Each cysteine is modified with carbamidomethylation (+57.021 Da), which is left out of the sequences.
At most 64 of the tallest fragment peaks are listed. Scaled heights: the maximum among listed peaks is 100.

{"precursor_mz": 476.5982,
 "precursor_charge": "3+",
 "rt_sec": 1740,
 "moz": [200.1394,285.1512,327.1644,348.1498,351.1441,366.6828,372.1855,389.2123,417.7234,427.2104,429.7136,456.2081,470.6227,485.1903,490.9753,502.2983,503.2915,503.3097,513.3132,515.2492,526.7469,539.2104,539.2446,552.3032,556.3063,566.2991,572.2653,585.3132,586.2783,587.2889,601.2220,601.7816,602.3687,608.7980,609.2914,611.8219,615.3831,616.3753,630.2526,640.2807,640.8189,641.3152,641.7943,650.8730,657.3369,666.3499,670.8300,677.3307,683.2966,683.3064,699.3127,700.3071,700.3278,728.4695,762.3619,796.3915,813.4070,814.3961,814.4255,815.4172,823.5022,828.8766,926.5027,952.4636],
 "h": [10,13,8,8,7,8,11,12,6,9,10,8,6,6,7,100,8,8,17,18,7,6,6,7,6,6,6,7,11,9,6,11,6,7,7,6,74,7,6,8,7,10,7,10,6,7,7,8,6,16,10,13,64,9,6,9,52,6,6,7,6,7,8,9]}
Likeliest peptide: KQEEANLIINGAK
Confidence: 0.99
Modified residues: none | Elemental formula: C61H106N18O21 | Theoretical neutral mass: 1426.7780 Da | Share of listed intensity explained: 49% | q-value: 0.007 | Observed mass: 1426.773 Da | Residues whose order the peaks leave open: K1-E4, N10-K13
Assigned peaks: [(200.1394, "y(2)-H2O+"), (372.1855, "y(4)-NH3+"), (389.2123, "y(4)+"), (502.2983, "y(5)+"), (515.2492, "b(4)+"), (586.2783, "b(5)+"), (615.3831, "y(6)+"), (683.2966, "b(6)-NH3+"), (700.3278, "b(6)+"), (728.4695, "y(7)+"), (796.3915, "b(7)-NH3+"), (813.4070, "b(7)+"), (926.5027, "b(8)+")]

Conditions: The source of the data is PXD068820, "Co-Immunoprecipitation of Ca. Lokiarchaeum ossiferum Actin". Species sampled: Candidatus Lokiarchaeum ossiferum. Sample conditions: material: formaldehyde-crosslinked cell lysate; treatment: IgG beads (control); extract: immunoprecipitation, on-bead digest. The peptides result from digestion with trypsin. Recorded on timsTOF HT.